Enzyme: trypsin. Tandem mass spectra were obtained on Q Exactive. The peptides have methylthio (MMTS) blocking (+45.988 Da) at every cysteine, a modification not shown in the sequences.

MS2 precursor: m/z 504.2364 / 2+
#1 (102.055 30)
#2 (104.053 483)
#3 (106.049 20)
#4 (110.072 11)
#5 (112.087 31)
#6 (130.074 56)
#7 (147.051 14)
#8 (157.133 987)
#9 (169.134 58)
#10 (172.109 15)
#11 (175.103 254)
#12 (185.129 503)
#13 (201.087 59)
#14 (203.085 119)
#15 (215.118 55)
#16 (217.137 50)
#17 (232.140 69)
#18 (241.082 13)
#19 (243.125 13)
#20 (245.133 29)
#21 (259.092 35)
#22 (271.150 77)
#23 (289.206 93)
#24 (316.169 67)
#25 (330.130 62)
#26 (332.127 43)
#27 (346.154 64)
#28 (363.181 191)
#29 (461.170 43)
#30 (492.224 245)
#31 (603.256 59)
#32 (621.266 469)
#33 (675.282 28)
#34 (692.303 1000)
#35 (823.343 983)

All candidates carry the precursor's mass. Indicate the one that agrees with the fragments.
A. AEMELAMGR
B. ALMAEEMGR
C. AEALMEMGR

ALMAEEMGR (B). Count of matched b and y ions: 5 for A, 8 for B and 4 for C.

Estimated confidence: 0.99
Peak assignments: 102.055 E immonium | 104.053 M immonium | 112.087 R-NH3 immonium | 157.133 a2 | 185.129 b2 | 201.087 int. AE | 203.085 int. MA | 217.137 int. LM-CO | 232.140 y2 | 241.082 int. EE-H2O | 245.133 int. LM | 259.092 int. EE | 316.169 b3 | 330.130 int. AEE | 332.127 int. MAE | 346.154 y3-NH3 | 363.181 y3 | 461.170 int. MAEE | 492.224 y4 | 603.256 y5-H2O | 621.266 y5 | 675.282 y6-NH3 | 692.303 y6 | 823.343 y7